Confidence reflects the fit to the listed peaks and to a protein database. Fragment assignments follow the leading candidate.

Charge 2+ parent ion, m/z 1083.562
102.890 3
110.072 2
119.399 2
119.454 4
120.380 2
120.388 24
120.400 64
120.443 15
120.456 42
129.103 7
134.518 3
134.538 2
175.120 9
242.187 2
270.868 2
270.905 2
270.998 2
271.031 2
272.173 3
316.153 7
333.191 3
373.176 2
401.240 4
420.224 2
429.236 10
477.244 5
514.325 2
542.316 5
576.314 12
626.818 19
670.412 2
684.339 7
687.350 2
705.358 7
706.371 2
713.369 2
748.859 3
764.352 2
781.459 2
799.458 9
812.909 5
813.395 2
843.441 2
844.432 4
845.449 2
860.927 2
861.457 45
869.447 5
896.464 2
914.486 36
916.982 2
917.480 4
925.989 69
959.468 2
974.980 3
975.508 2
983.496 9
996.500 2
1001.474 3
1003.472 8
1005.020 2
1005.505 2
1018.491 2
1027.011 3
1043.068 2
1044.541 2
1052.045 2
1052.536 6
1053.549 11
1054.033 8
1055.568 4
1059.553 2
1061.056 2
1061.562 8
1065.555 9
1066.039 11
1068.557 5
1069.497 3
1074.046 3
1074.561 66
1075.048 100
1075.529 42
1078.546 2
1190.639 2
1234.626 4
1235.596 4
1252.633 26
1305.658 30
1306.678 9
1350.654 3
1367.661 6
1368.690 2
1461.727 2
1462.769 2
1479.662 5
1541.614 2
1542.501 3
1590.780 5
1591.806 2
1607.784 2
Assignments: y1+ (175.120), y3+ (333.191), y4+ (420.224), y5+ (477.244), y6+ (576.314), y7+ (705.358), y8+ (861.457), y11+ (1252.633), y11++ (626.818), y12+ (1367.661), y12++ (684.339), y13++ (748.859), y14++ (812.909), y15++ (869.447), y16++ (925.989), y17++ (983.496), y18++ (1027.011), b3+ (316.153), b4+ (429.236), b5+ (542.316), b6+ (670.412), b7+ (799.458), b8+ (914.486), b10+ (1190.639), b11+ (1305.658), b13+ (1590.780), b14++ (845.449), b16++ (917.480), b18++ (996.500), y7-H2O+ (687.350), y8-H2O+ (843.441), y8-NH3+ (844.432), y9-NH3+ (959.468), y11-H2O+ (1234.626), y11-NH3+ (1235.596), y12-NH3+ (1350.654), y13-NH3+ (1479.662), y14-NH3+ (1607.784), y15-NH3++ (860.927), y16-H2O++ (916.982), y17-NH3++ (974.980), y18-NH3++ (1018.491), b7-H2O+ (781.459), b8-H2O+ (896.464), b9-H2O+ (1059.553), a4+ (401.240), a5+ (514.325), prec-H2O++ (1074.561), prec-NH3++ (1075.048), LK internal (242.187), KED internal (373.176)
Putative peptide: LSDILKEDYIDREVGSGTR
ID confidence: possible
Also possible: LSDLLKEDYIDREVGSGTR, possible
Leucine and isoleucine cannot be told apart here.

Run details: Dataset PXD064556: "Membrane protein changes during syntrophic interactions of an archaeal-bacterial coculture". The study covers Nitratidesulfovibrio vulgaris str. Hildenborough and Methanococcus maripaludis S2. Recorded for this sample: material: whole cells; medium: CCMA medium, anaerobic, 37 °C; time: stationary phase. Proteins were proteolysed with trypsin. Fragmentation was carried out by HCD, with Orbitrap Exploris 480 as the instrument.